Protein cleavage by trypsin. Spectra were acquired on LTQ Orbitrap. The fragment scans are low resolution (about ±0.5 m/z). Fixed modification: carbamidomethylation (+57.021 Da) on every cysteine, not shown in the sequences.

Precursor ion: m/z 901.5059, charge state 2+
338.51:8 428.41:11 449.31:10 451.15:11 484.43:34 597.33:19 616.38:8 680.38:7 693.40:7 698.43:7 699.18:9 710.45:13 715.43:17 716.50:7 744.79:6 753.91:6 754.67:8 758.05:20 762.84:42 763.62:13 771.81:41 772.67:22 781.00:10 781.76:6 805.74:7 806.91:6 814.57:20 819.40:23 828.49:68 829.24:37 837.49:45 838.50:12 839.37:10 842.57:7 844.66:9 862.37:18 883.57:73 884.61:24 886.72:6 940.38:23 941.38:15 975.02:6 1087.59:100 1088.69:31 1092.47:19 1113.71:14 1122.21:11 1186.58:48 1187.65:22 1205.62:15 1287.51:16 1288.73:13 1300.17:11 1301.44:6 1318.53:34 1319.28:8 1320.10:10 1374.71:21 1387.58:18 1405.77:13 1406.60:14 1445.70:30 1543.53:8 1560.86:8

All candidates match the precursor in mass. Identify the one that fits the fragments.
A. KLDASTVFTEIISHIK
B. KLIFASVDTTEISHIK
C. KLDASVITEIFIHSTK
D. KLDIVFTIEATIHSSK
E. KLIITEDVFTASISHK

The answer is A.

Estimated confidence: very high
Labelled peaks: 597.33: y5, 710.45: y6, 839.37: y7, 940.38: y8, 1087.59: y9, 1186.58: y10, 1287.51: y11, 1374.71: y12, 1445.70: y13, 1560.86: y14, 781.00: y14^2+, 837.49: y15^2+, 616.38: b6, 715.43: b7, 862.37: b8, 1092.47: b10, 1205.62: b11, 1318.53: b12, 1405.77: b13, 693.40: y6-17, 698.43: b7-17, 1387.58: b13-18, 771.81: b14^2+ or y14-18^2+, 828.49: b15^2+ or y15-18^2+, 716.50: b7 13C, 941.38: y8 13C, 1088.69: y9 13C, 1187.65: y10 13C, 1406.60: b13 13C